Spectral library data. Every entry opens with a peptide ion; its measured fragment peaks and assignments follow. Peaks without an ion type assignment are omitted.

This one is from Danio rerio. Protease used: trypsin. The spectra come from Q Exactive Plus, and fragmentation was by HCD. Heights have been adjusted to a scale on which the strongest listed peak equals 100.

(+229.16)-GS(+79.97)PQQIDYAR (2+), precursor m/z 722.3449
mz[1059.517]=3 = y(9)-H3PO4+|mz[1035.469]=7 = b(7)+|mz[990.497]=47 = y(8)+|mz[972.483]=2 = y(8)-H2O+|
mz[937.490]=12 = b(7)-H3PO4+|mz[920.443]=2 = b(6)+|mz[807.358]=3 = b(5)+|mz[765.381]=3 = y(6)+|
mz[713.337]=8 = prec-H2O++|mz[679.300]=3 = b(4)+|mz[673.354]=100 = prec-H3PO4++|mz[651.304]=2 = a(4)+|
mz[637.326]=3 = y(5)+|mz[620.296]=2 = y(5)-NH3+|mz[581.323]=2 = b(4)-H3PO4+|mz[524.244]=4 = y(4)+|
mz[507.220]=2 = y(4)-NH3+|mz[454.188]=15 = b(2)+|mz[426.192]=3 = a(2)+|mz[409.218]=45 = y(3)+|
mz[392.192]=2 = y(3)-NH3+|mz[356.212]=57 = b(2)-H3PO4+|mz[354.176]=2 = internal PQQ|mz[287.190]=8 = b(1)+|
mz[259.196]=3 = a(1)+|mz[246.156]=3 = y(2)+|mz[230.169]=20 = cleaved tag|mz[229.129]=3 = y(2)-NH3+|
mz[175.118]=27 = y(1)+|mz[158.092]=4 = y(1)-NH3+|mz[157.108]=2 = y(1)-H2O+|mz[136.075]=22 = imm(Y)|
mz[112.087]=5 = imm(R-NH3)|mz[101.071]=2 = imm(Q)
P(correct): 99%

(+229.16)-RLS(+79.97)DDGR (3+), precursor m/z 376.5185
mz[644.302]=2 = y(6)-H3PO4+|mz[531.214]=4 = y(5)-H3PO4+|mz[482.327]=2 = b(2)-NH3+|mz[462.193]=3 = y(4)+|
mz[444.182]=1 = y(4)-H2O+|mz[428.730]=3 = b(6)-H3PO4++ isotope|mz[428.230]=3 = b(6)-H3PO4++|mz[399.718]=16 = b(5)-H3PO4++|
mz[386.269]=2 = b(1)+|mz[347.166]=13 = y(3)+|mz[343.858]=100 = prec-H3PO4+++|mz[342.204]=9 = b(4)-H3PO4++|
mz[284.691]=7 = b(3)-H3PO4++|mz[232.140]=32 = y(2)+|mz[230.169]=4 = cleaved tag|mz[215.114]=3 = y(2)-NH3+|
mz[193.639]=15 = b(1)++|mz[175.119]=7 = y(1)+|mz[158.092]=4 = y(1)-NH3+|mz[112.087]=6 = imm(R-NH3)
P(correct): 99%

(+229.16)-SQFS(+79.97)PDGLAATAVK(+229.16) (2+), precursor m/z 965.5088
mz[1388.772]=2 = y(12)-H3PO4+ isotope|mz[1387.766]=1 = y(12)-H3PO4+|mz[1240.702]=2 = y(11)-H3PO4+|mz[1171.679]=14 = y(10)+|
mz[1153.667]=1 = y(10)-H2O+|mz[1114.572]=1 = b(9)-H3PO4+|mz[1043.529]=2 = b(8)-H3PO4+|mz[971.398]=4 = b(6)+|
mz[959.600]=12 = y(8)+|mz[956.995]=6 = prec-NH3++|mz[956.495]=3 = prec-H2O++|mz[917.013]=100 = prec-H3PO4++ isotope|
mz[916.512]=55 = prec-H3PO4++|mz[873.422]=7 = b(6)-H3PO4+|mz[789.496]=5 = y(6)+|mz[718.460]=5 = y(5)+|
mz[661.345]=28 = b(4)-H3PO4+|mz[647.424]=6 = y(4)+|mz[592.324]=5 = b(3)+|mz[564.329]=3 = a(3)+|
mz[546.377]=5 = y(3)+|mz[475.340]=6 = y(2)+|mz[445.257]=8 = b(2)+|mz[417.262]=2 = a(2)+|
mz[376.272]=18 = y(1)+|mz[317.200]=5 = b(1)+|mz[289.205]=1 = a(1)+|mz[230.168]=17 = cleaved tag|
mz[120.080]=1 = imm(F)
P(correct): 99%

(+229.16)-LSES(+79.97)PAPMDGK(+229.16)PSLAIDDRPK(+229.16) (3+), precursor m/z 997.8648
mz[1340.768]=10 = y(10)+|mz[1276.683]=4 = y(20)-H3PO4++ isotope|mz[1276.171]=2 = y(20)-H3PO4++|mz[1237.526]=5 = b(9)+|
mz[1168.146]=3 = y(18)-H3PO4++|mz[1139.554]=9 = b(9)-H3PO4+|mz[1133.630]=25 = y(17)++|mz[1125.115]=2 = y(17)-NH3++|
mz[1124.564]=2 = b(17)++|mz[1085.094]=2 = y(16)++|mz[1075.575]=7 = b(17)-H3PO4++|mz[1049.587]=12 = y(15)++|
mz[1043.605]=2 = y(7)+|mz[992.192]=9 = prec-NH3+++|mz[991.860]=4 = prec-H2O+++|mz[974.991]=2 = b(14)++|
mz[965.203]=100 = prec-H3PO4+++|mz[935.534]=2 = y(13)++|mz[894.409]=4 = b(6)+|mz[878.026]=34 = y(12)++|
mz[869.019]=2 = y(12)-H2O++|mz[826.406]=4 = b(11)++|mz[796.438]=3 = b(6)-H3PO4+|mz[777.420]=7 = b(11)-H3PO4++|
mz[758.404]=2 = internal PMDGK(+229.16)|mz[744.454]=20 = y(4)+|mz[726.324]=2 = b(4)+|mz[670.888]=3 = y(10)++|
mz[629.426]=12 = y(3)+|mz[628.347]=36 = b(4)-H3PO4+|mz[559.326]=8 = b(3)+|mz[531.330]=2 = a(3)+|
mz[473.327]=7 = y(2)+|mz[430.284]=4 = b(2)+|mz[415.285]=2 = internal GK(+229.16)|mz[376.274]=9 = y(1)+|
mz[372.730]=6 = y(4)++|mz[343.253]=11 = b(1)+|mz[315.258]=4 = a(1)+|mz[315.217]=6 = y(3)++|
mz[230.169]=27 = cleaved tag
P(correct): 99%

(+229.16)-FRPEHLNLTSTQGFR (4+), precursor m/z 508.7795
mz[796.392]=9 = y(7)+|mz[695.343]=24 = y(6)+|mz[669.375]=5 = b(9)++|mz[660.372]=13 = b(9)-H2O++|
mz[618.852]=21 = b(8)++|mz[608.312]=16 = y(5)+|mz[562.312]=100 = b(7)++|mz[553.800]=8 = b(7)-NH3++|
mz[505.291]=21 = b(6)++|mz[490.240]=11 = y(4)-NH3+|mz[448.749]=22 = b(5)++|mz[380.220]=12 = b(4)++|
mz[379.207]=29 = y(3)+|mz[375.210]=21 = b(7)+++|mz[230.170]=6 = cleaved tag|mz[175.118]=13 = y(1)+|
mz[158.092]=5 = y(1)-NH3+|mz[110.071]=5 = imm(H)|mz[101.071]=7 = imm(Q)
P(correct): 99%